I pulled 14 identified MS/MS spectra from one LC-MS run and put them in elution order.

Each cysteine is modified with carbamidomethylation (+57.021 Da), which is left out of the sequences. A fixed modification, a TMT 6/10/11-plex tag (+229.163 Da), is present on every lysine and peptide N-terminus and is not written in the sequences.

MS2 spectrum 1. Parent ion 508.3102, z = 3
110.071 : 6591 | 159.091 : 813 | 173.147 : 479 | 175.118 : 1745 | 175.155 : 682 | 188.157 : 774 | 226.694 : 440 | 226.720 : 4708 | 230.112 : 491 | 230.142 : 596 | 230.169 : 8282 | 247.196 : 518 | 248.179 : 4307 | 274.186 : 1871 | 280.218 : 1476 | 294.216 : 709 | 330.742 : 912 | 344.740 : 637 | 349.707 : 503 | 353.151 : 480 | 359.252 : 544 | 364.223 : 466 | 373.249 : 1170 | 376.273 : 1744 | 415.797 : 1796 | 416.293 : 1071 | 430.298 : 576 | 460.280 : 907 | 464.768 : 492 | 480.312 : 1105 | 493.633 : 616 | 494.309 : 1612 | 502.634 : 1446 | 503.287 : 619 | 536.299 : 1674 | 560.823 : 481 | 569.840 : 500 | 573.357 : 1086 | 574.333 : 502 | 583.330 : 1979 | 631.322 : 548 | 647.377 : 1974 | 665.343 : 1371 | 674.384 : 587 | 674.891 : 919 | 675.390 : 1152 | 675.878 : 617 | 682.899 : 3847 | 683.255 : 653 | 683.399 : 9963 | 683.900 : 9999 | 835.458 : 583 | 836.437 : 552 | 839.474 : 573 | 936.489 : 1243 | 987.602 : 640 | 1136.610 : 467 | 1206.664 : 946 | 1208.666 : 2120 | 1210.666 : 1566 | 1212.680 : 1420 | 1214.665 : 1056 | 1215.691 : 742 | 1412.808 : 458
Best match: KTGLECK
Certainty: 90%
Modifications: only the fixed ones
Chemical formula: C58[13C]12H122N13[15N]3O18S
Error: -4.6 ppm
Matched intensity: 22%
Observed mass: 1521.909 Da
Peak annotations: 230.169 -> tag ion; 294.216 -> b1++; 344.740 -> b2++; 359.252 -> y1-NH3+; 373.249 -> b3++; 376.273 -> y1+; 494.309 -> b5++; 502.634 -> precursor-NH3+++; 536.299 -> y2+; 574.333 -> b6++; 665.343 -> y3+; 835.458 -> y5+; 936.489 -> y6+; 987.602 -> b5+

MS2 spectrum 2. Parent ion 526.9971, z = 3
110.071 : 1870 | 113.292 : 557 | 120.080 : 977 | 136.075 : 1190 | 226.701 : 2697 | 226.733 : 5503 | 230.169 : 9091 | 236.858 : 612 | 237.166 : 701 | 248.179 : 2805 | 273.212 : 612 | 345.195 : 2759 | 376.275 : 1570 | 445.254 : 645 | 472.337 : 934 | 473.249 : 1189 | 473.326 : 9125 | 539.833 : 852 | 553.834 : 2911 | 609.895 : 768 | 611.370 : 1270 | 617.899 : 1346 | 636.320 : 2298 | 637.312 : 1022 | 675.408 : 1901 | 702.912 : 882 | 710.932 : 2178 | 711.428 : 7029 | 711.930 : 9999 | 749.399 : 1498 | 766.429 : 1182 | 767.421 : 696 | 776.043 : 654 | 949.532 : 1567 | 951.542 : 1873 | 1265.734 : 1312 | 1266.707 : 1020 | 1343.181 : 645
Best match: DQYLKPK
Certainty: 99%
Modifications: only the fixed ones
Chemical formula: C65[13C]12H126N13[15N]3O18
Error: -3.5 ppm
Matched intensity: 41%
Observed mass: 1577.969 Da
Peak annotations: 136.075 -> imm(Y); 230.169 -> tag ion; 237.166 -> y2++; 345.195 -> b1+; 376.275 -> y1+; 445.254 -> a2+; 472.337 -> y4++; 473.249 -> b2+; 473.326 -> y2+; 553.834 -> b5++; 617.899 -> y6++; 636.320 -> b3+; 749.399 -> b4+

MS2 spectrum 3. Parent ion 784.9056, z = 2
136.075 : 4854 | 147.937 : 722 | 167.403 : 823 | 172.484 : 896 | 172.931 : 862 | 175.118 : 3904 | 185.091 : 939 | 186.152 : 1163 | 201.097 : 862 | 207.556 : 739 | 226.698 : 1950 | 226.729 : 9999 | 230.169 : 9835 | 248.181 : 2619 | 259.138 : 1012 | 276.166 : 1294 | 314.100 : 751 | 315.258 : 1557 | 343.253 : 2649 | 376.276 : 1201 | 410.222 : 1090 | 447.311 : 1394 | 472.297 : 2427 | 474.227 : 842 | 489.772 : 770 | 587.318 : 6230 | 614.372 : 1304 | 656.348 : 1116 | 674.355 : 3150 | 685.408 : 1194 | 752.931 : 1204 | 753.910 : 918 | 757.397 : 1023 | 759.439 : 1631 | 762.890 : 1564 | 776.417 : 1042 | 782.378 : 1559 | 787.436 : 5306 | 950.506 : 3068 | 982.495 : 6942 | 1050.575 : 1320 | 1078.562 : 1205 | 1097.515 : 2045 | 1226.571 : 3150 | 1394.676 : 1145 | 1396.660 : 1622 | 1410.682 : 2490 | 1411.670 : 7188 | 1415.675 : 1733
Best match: LEDSIYQNTTR
Certainty: 99%
Modifications: only the fixed ones
Chemical formula: C64[13C]4H110N17[15N]O24
Error: -5.0 ppm
Matched intensity: 58%
Observed mass: 1567.797 Da
Peak annotations: 136.075 -> imm(Y); 175.118 -> y1+; 230.169 -> tag ion; 259.138 -> y2-NH3+; 276.166 -> y2+; 315.258 -> a1+; 343.253 -> b1+; 472.297 -> b2+; 474.227 -> y4-NH3+; 587.318 -> b3+; 656.348 -> b4-H2O+; 674.355 -> b4+; 759.439 -> a5+; 782.378 -> y6+; 787.436 -> b5+; 950.506 -> b6+; 982.495 -> y8+; 1050.575 -> a7+; 1078.562 -> b7+; 1097.515 -> y9+; 1226.571 -> y10+; 1394.676 -> b10+

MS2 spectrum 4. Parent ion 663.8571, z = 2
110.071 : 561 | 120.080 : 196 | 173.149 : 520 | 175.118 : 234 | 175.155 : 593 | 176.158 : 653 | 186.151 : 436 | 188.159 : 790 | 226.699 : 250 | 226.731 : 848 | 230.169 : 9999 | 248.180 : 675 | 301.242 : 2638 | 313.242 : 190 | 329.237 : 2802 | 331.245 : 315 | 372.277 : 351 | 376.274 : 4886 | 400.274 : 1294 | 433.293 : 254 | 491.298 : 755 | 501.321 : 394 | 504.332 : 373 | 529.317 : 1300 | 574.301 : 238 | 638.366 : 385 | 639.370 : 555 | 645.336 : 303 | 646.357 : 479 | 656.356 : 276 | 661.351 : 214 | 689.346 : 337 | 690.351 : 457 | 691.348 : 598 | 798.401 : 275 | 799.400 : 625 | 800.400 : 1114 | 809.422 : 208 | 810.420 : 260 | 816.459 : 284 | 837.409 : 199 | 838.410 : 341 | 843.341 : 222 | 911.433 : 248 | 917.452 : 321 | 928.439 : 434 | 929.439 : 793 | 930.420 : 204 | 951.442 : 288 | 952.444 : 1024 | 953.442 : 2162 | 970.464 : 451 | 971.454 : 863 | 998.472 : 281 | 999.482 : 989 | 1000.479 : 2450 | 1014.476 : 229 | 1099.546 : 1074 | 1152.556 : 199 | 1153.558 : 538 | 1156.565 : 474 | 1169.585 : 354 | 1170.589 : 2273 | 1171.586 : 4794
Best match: VAECFDK
Certainty: 99%
Modifications: only the fixed ones
Chemical formula: C53[13C]8H97N11[15N]2O17S
Error: -4.4 ppm
Matched intensity: 45%
Observed mass: 1325.700 Da
Peak annotations: 120.080 -> imm(F); 230.169 -> tag ion; 301.242 -> a1+; 329.237 -> b1+; 372.277 -> a2+; 376.274 -> y1+; 400.274 -> b2+; 491.298 -> y2+; 501.321 -> a3+; 529.317 -> b3+; 638.366 -> y3+; 661.351 -> a4+; 689.346 -> b4+; 798.401 -> y4+; 951.442 -> b6+; 998.472 -> y6+

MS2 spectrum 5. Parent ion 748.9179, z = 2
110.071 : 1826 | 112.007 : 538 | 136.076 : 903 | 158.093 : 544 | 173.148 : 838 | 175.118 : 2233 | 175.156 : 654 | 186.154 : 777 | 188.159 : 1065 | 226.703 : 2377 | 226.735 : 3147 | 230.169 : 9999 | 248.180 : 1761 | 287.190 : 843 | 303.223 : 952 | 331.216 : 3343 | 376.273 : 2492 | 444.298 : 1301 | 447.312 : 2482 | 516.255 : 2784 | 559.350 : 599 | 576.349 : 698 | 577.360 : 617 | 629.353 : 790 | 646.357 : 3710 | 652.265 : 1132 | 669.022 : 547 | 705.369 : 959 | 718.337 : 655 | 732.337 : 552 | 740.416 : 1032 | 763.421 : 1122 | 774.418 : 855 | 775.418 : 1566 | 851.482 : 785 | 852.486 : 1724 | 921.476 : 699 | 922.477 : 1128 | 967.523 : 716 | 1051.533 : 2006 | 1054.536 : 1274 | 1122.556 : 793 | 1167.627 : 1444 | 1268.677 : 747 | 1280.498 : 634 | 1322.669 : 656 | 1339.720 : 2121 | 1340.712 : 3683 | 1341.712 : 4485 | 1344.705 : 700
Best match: TLSDQFEAK
Certainty: 99%
Modifications: only the fixed ones
Chemical formula: C61[13C]8H111N13[15N]2O21
Error: -5.0 ppm
Matched intensity: 36%
Observed mass: 1495.821 Da
Peak annotations: 230.169 -> tag ion; 303.223 -> a1+; 331.216 -> b1+; 376.273 -> y1+; 444.298 -> b2+; 447.312 -> y2+; 576.349 -> y3+; 646.357 -> b4+; 740.416 -> precursor-NH3++; 774.418 -> b5+; 851.482 -> y5+; 921.476 -> b6+

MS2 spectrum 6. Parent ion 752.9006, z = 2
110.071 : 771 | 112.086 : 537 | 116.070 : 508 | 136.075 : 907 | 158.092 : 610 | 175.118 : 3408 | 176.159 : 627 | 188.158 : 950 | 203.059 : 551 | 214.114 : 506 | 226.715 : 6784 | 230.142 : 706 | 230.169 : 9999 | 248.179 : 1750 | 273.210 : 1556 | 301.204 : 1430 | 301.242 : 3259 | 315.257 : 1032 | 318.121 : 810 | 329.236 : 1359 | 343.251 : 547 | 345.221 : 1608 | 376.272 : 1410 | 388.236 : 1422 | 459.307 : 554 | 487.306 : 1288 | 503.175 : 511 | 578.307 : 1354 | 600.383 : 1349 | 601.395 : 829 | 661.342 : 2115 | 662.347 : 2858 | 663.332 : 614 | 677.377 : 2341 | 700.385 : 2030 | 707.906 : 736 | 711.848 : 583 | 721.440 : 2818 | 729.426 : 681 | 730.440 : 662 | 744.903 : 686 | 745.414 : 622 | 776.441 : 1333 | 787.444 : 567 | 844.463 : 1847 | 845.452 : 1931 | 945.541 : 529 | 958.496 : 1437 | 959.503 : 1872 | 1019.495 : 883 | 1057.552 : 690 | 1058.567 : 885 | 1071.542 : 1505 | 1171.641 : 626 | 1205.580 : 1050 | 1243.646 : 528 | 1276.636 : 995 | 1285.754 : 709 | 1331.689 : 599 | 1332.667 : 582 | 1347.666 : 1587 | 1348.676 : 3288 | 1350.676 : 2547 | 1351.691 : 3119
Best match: ASVIEDNVICR
Certainty: 99%
Modifications: only the fixed ones
Chemical formula: C60[13C]4H110N17[15N]O21S
Error: -3.4 ppm
Matched intensity: 35%
Observed mass: 1503.787 Da
Peak annotations: 112.086 -> imm(R-NH3); 158.092 -> y1-NH3+; 175.118 -> y1+; 230.169 -> tag ion; 273.210 -> a1+; 301.204 -> b1+; 318.121 -> y2-NH3+; 388.236 -> b2+; 459.307 -> a3+; 487.306 -> b3+; 600.383 -> b4+; 601.395 -> b4+ 13C; 661.342 -> y5+; 729.426 -> b5+; 844.463 -> b6+; 845.452 -> b6+ 13C; 958.496 -> b7+; 1057.552 -> b8+; 1058.567 -> b8+ 13C

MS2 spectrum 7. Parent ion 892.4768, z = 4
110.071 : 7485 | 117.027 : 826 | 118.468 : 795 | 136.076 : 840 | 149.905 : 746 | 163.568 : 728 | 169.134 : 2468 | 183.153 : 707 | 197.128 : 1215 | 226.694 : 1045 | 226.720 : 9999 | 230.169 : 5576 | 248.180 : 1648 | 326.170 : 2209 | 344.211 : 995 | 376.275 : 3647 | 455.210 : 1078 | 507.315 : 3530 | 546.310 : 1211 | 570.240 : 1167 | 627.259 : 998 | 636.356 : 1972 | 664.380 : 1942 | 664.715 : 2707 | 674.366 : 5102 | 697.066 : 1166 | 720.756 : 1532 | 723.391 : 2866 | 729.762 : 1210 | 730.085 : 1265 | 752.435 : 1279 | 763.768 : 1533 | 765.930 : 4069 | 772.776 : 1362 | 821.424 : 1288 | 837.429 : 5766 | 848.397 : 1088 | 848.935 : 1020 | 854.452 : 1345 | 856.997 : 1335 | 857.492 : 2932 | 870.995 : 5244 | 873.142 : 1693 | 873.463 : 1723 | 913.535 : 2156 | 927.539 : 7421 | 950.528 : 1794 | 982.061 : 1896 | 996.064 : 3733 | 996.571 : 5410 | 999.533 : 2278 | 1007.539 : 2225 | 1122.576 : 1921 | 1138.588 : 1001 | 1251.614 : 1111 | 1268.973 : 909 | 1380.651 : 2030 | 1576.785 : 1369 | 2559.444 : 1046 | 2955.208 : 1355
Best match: NTTQPLDSSKPLLHPVEEDGINSEMK
Certainty: 99%
Modifications: only the fixed ones
Chemical formula: C146[13C]12H259N36[15N]3O51S
Error: -3.5 ppm
Matched intensity: 74%
Observed mass: 3565.878 Da
Peak annotations: 110.071 -> imm(H); 169.134 -> int. PV-CO; 197.128 -> int. PV; 230.169 -> tag ion; 326.170 -> int. PLD; 344.211 -> b1+; 376.275 -> y1+; 455.210 -> int. PVEE; 507.315 -> y2+; 546.310 -> b3+; 570.240 -> int. PVEED; 627.259 -> int. PVEEDG; 636.356 -> y3+; 664.380 -> b14+++; 664.715 -> b14+++ 13C; 674.366 -> b4+; 723.391 -> y4+; 729.762 -> b16+++; 730.085 -> b16+++ 13C; 765.930 -> b10++; 772.776 -> b17+++; 837.429 -> y5+; 848.397 -> y13-H2O++; 857.492 -> int. PLDSSK; 870.995 -> b12++; 873.142 -> b20+++; 873.463 -> b20+++ 13C; 927.539 -> b13++; 950.528 -> y6+; 996.064 -> b14++; 996.571 -> b14++ 13C; 999.533 -> b7+; 1007.539 -> y7+; 1122.576 -> y8+; 1251.614 -> y9+; 1380.651 -> y10+; 1576.785 -> y12+

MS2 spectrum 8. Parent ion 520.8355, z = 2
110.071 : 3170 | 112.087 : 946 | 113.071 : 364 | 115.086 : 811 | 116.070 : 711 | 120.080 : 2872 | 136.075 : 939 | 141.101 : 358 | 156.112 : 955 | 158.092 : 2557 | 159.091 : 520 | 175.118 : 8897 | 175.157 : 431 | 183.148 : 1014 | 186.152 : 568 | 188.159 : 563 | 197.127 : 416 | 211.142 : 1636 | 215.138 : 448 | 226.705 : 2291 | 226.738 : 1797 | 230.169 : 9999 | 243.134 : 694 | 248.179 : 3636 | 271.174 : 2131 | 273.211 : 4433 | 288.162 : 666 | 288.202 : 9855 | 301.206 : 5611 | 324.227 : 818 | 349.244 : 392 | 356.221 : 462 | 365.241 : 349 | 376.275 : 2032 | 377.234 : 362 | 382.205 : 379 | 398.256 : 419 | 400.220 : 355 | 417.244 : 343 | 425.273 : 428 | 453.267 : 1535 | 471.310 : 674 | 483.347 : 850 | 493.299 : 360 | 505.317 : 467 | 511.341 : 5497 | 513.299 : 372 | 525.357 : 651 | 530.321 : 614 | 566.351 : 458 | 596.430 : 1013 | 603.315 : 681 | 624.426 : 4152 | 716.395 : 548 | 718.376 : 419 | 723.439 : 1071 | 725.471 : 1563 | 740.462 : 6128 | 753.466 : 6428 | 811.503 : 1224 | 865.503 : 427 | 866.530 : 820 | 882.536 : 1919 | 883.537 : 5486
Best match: APLLELR
Certainty: 99%
Modifications: only the fixed ones
Chemical formula: C45[13C]4H86N11[15N]O12
Error: -2.7 ppm
Matched intensity: 67%
Observed mass: 1039.656 Da
Peak annotations: 112.087 -> imm(R-NH3); 158.092 -> y1-NH3+; 175.118 -> y1+; 183.148 -> int. PL-CO; 211.142 -> int. PL; 215.138 -> int. LE-CO; 230.169 -> tag ion; 243.134 -> int. LE; 271.174 -> y2-NH3+; 273.211 -> a1+; 288.202 -> y2+; 301.206 -> b1+; 324.227 -> int. PLL; 356.221 -> int. LLE; 398.256 -> b2+; 400.220 -> y3-NH3+; 417.244 -> y3+; 453.267 -> int. PLLE; 483.347 -> a3+; 511.341 -> b3+; 513.299 -> y4-NH3+; 530.321 -> y4+; 566.351 -> int. PLLEL; 596.430 -> a4+; 624.426 -> b4+; 723.439 -> y6-NH3+; 725.471 -> a5+; 740.462 -> y6+; 753.466 -> b5+

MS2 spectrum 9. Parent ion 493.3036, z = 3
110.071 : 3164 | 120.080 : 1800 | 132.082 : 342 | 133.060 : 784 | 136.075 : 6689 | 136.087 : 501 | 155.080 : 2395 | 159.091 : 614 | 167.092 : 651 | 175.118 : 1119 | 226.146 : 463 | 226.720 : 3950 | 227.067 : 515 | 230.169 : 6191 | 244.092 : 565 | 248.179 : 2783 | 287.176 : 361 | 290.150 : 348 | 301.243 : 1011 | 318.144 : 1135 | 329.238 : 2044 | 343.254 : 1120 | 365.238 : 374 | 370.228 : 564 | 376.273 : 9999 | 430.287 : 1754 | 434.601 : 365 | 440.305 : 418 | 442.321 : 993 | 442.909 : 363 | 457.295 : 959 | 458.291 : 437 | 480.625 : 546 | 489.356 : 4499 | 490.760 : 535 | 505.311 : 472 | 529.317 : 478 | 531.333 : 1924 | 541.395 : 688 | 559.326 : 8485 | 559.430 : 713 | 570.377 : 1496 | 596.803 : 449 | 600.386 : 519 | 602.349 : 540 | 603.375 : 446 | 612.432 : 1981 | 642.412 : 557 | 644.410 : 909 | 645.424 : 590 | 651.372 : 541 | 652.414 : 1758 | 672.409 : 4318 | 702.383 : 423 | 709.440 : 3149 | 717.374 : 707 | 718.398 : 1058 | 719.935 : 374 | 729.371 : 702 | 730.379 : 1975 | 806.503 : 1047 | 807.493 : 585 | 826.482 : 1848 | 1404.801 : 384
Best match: VTELPGYIK
Certainty: 99%
Modifications: only the fixed ones
Chemical formula: C64[13C]8H118N12[15N]2O18
Error: -4.6 ppm
Matched intensity: 59%
Observed mass: 1476.889 Da
Peak annotations: 136.075 -> imm(Y); 155.080 -> int. PG; 230.169 -> tag ion; 301.243 -> a1+; 318.144 -> int. PGY; 329.238 -> b1+; 376.273 -> y1+; 430.287 -> b2+; 489.356 -> y2+; 531.333 -> a3+; 559.326 -> b3+; 644.410 -> a4+; 645.424 -> a4+ 13C; 652.414 -> y3+; 672.409 -> b4+; 709.440 -> y4+; 826.482 -> b6+

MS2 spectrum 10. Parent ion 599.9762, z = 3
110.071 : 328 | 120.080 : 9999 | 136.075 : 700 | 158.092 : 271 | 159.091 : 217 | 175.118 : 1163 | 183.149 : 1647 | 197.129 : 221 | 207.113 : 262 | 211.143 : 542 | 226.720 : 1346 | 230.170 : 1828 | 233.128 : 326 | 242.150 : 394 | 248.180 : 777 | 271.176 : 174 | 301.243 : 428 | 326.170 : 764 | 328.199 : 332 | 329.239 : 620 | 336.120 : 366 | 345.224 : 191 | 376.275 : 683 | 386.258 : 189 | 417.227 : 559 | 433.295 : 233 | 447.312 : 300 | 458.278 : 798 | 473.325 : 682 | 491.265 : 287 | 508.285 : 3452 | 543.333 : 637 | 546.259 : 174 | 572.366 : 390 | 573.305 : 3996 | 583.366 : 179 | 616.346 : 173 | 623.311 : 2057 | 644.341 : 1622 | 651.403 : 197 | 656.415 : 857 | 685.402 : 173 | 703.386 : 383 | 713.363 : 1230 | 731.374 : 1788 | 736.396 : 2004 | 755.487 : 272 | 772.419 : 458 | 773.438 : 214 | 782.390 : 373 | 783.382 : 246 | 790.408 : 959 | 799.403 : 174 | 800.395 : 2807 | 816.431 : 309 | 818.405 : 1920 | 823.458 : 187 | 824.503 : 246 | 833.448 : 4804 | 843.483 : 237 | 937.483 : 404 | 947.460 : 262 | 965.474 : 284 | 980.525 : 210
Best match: VEDASSFPLDYGIR
Certainty: 99%
Modifications: only the fixed ones
Chemical formula: C78[13C]4H125N18[15N]O26
Error: -4.4 ppm
Matched intensity: 81%
Observed mass: 1796.907 Da
Peak annotations: 120.080 -> imm(F); 136.075 -> imm(Y); 158.092 -> y1-NH3+; 175.118 -> y1+; 183.149 -> int. PL-CO; 211.143 -> int. PL; 230.170 -> tag ion; 271.176 -> y2-NH3+; 301.243 -> a1+; 326.170 -> int. PLD; 328.199 -> y3-NH3+; 329.239 -> b1+; 336.120 -> int. DYG; 345.224 -> y3+; 417.227 -> y7++; 458.278 -> b2+; 508.285 -> y4+; 546.259 -> int. PLDYG; 573.305 -> b3+; 616.346 -> a4+; 623.311 -> y5+; 644.341 -> b4+; 703.386 -> a5+; 713.363 -> b5-H2O+; 731.374 -> b5+; 736.396 -> y6+; 790.408 -> a6+; 800.395 -> b6-H2O+; 818.405 -> b6+; 833.448 -> y7+; 937.483 -> a7+; 947.460 -> b7-H2O+; 965.474 -> b7+; 980.525 -> y8+

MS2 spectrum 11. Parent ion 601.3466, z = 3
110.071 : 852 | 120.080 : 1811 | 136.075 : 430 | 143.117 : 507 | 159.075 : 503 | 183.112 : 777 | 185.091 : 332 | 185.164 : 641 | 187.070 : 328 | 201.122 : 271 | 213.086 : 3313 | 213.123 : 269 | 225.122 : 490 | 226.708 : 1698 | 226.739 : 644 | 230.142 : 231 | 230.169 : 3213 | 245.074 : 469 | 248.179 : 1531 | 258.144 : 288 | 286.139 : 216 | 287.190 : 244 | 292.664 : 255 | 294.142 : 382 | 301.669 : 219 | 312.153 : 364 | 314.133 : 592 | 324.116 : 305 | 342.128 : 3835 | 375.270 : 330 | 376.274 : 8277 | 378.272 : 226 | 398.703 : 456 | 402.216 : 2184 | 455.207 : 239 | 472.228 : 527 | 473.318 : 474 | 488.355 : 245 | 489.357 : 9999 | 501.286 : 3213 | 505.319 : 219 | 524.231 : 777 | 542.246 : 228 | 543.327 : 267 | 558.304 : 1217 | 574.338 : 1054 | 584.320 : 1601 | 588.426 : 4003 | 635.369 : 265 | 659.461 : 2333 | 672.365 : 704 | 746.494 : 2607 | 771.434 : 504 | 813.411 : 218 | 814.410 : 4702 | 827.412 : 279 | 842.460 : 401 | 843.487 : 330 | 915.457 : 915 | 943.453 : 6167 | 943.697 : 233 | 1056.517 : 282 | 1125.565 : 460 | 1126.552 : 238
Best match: GDVTPDELSAVIK
Certainty: 99%
Modifications: only the fixed ones
Chemical formula: C74[13C]8H138N16[15N]2O26
Error: -3.3 ppm
Matched intensity: 76%
Observed mass: 1801.018 Da
Peak annotations: 159.075 -> int. SA; 183.112 -> int. VT-H2O; 185.091 -> int. PD-CO; 201.122 -> int. VT; 213.086 -> int. PD; 230.169 -> tag ion; 245.074 -> int. DE; 258.144 -> int. SAV; 287.190 -> b1+; 314.133 -> int. TPD; 324.116 -> int. PDE-H2O; 342.128 -> int. PDE; 376.274 -> y1+; 402.216 -> b2+; 455.207 -> int. PDEL; 489.357 -> y2+; 501.286 -> b3+; 542.246 -> int. PDELS; 584.320 -> b4-H2O+; 588.426 -> y3+; 659.461 -> y4+; 746.494 -> y5+; 814.410 -> b6+; 915.457 -> a7+; 943.453 -> b7+; 1125.565 -> b9-H2O+; 1126.552 -> b9-H2O+ 13C

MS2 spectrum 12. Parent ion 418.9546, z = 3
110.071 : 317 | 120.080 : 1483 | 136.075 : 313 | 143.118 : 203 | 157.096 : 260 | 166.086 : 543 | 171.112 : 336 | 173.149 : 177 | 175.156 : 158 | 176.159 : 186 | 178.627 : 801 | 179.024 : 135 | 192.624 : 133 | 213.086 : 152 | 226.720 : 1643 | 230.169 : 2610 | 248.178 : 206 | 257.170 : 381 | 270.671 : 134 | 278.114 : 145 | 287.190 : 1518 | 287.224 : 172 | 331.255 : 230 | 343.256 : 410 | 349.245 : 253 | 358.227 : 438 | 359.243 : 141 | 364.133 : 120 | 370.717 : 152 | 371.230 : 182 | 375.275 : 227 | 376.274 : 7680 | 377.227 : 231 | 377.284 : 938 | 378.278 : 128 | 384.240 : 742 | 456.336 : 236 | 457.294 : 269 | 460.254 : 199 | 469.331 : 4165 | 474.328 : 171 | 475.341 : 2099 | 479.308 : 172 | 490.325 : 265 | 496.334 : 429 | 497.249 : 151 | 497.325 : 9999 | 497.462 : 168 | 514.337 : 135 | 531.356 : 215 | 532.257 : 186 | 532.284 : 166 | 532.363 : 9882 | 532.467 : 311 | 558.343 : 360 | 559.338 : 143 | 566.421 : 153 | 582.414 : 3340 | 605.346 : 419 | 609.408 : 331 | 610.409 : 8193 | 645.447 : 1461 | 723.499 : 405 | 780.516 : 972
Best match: GPLLLGVK
Certainty: 99%
Modifications: only the fixed ones
Chemical formula: C54[13C]8H109N11[15N]2O13
Error: -4.5 ppm
Matched intensity: 80%
Observed mass: 1253.842 Da
Peak annotations: 143.118 -> int. LG-CO; 157.096 -> int. GV; 171.112 -> int. LG; 230.169 -> tag ion; 287.190 -> b1+; 359.243 -> y1-NH3+; 376.274 -> y1+; 377.284 -> y1+ 13C; 384.240 -> b2+; 469.331 -> a3+; 475.341 -> y2+; 497.325 -> b3+; 532.363 -> y3+; 582.414 -> a4+; 610.409 -> b4+; 645.447 -> y4+; 723.499 -> b5+; 780.516 -> b6+

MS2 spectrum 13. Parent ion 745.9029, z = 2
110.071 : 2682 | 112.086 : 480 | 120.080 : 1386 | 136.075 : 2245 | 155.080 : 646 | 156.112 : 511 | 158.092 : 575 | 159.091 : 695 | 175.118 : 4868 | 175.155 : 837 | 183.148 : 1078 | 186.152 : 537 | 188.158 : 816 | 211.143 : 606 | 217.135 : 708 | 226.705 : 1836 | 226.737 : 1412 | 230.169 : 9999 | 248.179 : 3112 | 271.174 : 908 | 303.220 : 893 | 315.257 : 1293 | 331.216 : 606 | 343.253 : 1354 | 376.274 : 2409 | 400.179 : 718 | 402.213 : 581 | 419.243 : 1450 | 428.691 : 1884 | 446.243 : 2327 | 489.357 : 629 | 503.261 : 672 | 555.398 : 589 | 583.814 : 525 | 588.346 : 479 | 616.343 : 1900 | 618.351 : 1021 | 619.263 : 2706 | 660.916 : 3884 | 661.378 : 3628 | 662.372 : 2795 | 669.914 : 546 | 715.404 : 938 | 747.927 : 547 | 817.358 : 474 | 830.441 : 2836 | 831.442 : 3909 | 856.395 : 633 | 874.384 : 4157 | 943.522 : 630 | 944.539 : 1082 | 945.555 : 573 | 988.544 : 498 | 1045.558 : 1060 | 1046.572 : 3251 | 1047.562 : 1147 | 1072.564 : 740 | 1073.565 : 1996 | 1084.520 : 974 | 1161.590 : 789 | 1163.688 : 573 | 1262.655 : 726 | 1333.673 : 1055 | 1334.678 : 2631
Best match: TDGLVDLEMLR
Certainty: 99%
Modifications: only the fixed ones
Chemical formula: C61[13C]4H112N15[15N]O21S
Error: -6.8 ppm
Matched intensity: 31%
Observed mass: 1489.791 Da
Peak annotations: 112.086 -> imm(R-NH3); 158.092 -> y1-NH3+; 175.118 -> y1+; 230.169 -> tag ion; 271.174 -> y2-NH3+; 303.220 -> a1+; 331.216 -> b1+; 402.213 -> y3-NH3+; 419.243 -> y3+; 446.243 -> b2+; 503.261 -> b3+; 588.346 -> a4+; 616.343 -> b4+; 830.441 -> b6+; 943.522 -> b7+; 988.544 -> y8+; 1045.558 -> y9+; 1072.564 -> b8+

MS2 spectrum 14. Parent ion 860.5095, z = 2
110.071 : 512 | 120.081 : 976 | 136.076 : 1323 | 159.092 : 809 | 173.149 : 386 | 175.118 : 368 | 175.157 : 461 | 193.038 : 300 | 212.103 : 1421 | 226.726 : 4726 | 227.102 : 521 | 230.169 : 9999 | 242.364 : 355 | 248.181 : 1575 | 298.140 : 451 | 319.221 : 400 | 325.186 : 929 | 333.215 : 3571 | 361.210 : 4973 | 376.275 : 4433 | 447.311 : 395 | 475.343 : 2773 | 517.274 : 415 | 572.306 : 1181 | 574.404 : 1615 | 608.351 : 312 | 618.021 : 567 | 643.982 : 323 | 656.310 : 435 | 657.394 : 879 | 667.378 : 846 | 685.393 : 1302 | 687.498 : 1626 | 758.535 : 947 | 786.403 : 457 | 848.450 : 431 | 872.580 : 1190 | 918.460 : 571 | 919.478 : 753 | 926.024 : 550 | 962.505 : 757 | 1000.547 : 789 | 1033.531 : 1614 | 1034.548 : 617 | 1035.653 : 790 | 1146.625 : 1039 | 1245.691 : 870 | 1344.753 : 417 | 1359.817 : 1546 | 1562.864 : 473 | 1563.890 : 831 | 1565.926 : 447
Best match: MPNIYNALVVK
Certainty: 99%
Modifications: only the fixed ones
Chemical formula: C74[13C]8H136N16[15N]2O19S
Error: -6.7 ppm
Matched intensity: 71%
Observed mass: 1719.004 Da
Peak annotations: 136.076 -> imm(Y); 212.103 -> int. PN; 230.169 -> tag ion; 325.186 -> int. PNI; 333.215 -> a1+; 361.210 -> b1+; 376.275 -> y1+; 475.343 -> y2+; 572.306 -> b3+; 574.404 -> y3+; 657.394 -> a4+; 667.378 -> b4-H2O+; 685.393 -> b4+; 687.498 -> y4+; 758.535 -> y5+; 848.450 -> b5+; 872.580 -> y6+; 962.505 -> b6+; 1033.531 -> b7+; 1034.548 -> b7+ 13C; 1035.653 -> y7+; 1146.625 -> b8+; 1245.691 -> b9+; 1344.753 -> b10+; 1359.817 -> y10+

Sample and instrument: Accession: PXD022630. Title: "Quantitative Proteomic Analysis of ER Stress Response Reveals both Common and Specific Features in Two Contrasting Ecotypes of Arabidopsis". Sample organism: Arabidopsis thaliana. The sample: material: whole seedlings. The proteins underwent trypsin digestion. Measured on Q Exactive (HCD).